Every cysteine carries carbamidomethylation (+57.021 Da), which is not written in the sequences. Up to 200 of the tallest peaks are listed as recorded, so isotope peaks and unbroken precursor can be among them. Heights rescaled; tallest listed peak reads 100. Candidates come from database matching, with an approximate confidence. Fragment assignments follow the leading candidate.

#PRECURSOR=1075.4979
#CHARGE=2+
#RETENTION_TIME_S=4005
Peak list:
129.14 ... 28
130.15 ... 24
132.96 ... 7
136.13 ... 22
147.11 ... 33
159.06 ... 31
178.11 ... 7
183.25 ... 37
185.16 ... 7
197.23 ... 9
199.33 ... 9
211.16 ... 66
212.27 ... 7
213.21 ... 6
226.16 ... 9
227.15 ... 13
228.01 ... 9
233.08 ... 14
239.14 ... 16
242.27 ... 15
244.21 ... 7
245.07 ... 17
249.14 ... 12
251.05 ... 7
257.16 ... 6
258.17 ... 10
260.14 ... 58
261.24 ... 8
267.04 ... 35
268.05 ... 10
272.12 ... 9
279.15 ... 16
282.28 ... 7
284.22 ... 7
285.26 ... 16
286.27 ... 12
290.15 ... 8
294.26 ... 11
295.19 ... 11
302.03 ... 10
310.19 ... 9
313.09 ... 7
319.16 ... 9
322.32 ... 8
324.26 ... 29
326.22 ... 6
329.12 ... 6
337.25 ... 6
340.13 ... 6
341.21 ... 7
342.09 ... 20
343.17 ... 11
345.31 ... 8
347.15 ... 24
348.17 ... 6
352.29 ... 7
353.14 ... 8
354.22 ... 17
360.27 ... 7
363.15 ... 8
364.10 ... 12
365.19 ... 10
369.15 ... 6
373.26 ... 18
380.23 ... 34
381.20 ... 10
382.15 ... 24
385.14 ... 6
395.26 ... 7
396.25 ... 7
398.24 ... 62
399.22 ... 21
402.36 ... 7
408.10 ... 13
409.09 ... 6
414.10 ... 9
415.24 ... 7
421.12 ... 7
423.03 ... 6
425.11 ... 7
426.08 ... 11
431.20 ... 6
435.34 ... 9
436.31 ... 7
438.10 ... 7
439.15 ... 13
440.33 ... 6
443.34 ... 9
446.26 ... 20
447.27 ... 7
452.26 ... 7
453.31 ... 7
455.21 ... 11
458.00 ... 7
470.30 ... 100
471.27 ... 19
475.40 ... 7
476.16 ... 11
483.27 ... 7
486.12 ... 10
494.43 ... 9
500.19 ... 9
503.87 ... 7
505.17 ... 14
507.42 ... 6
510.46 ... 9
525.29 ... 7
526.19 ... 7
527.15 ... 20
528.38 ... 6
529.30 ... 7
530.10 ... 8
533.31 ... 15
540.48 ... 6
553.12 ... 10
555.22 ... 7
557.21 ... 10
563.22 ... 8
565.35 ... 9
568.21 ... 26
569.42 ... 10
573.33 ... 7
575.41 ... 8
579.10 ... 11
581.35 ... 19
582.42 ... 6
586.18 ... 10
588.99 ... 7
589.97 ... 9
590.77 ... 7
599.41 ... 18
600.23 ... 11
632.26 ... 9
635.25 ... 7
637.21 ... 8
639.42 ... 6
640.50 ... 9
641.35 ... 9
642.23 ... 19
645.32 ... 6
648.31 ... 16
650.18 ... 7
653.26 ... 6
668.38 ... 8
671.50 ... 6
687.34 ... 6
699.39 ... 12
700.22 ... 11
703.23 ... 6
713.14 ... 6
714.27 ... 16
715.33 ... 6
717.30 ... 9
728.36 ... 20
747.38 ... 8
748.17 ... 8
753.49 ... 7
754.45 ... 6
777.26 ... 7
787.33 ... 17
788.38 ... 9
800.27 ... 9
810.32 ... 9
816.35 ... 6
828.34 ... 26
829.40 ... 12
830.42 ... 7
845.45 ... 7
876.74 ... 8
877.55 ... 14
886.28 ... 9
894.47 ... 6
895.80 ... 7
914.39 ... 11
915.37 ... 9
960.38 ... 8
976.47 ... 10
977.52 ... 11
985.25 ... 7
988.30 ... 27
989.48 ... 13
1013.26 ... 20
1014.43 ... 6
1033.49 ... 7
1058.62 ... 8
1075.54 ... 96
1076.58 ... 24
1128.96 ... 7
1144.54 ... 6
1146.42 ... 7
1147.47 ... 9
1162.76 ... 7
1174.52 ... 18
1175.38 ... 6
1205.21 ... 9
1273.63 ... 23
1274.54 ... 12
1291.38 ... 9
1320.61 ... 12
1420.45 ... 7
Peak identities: 470.30 = y4; 398.24 = b3; 260.14 = y2; 380.23 = b3-18; 147.11 = y1; 159.06 = W immonium; 988.30 = b8; 828.34 = b7; 136.13 = Y immonium; 399.22 = b3 isotope; 527.15 = b4; 471.27 = y4 isotope; 642.23 = b5; 581.35 = y5-18; 599.41 = y5; 1174.52 = b9; 373.26 = y3; 714.27 = y6; 233.08 = a2; 989.48 = b8 isotope; 699.39 = b6; 829.40 = b7 isotope; 381.20 = b3-18 isotope; 976.47 = y8; 810.32 = b7-18; 960.38 = a8; 1146.42 = a9; 452.26 = y4-18; 715.33 = y6 isotope; 1175.38 = b9 isotope; 1144.54 = y9-18
Sequences that fit:
1) LFHEDGECWVYDEPLLK, very strong
Modified residues: only the fixed ones | Molecular formula: C99H140N22O30S | Calculated mass: 2148.9826 Da | Precursor error: -0.6 ppm | Share of listed intensity explained: 27% | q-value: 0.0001 | Species: Homo sapiens | Precursor neutral mass: 2148.981 Da

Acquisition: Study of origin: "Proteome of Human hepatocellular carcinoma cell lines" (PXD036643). Organism: Homo sapiens. Experimental condition: run type: fraction series; strain: HCCLM3; material: cultured cells; health: hepatocellular carcinoma; medium: DMEM with 10% fetal bovine serum; extract: whole-cell lysate tryptic peptides, high-pH reversed-phase fractionated; fraction: 4. Proteolysis was carried out with trypsin. Instrument: Q Exactive HF; fragmentation: HCD. Fragment masses are of low resolution, good to about 0.5 m/z.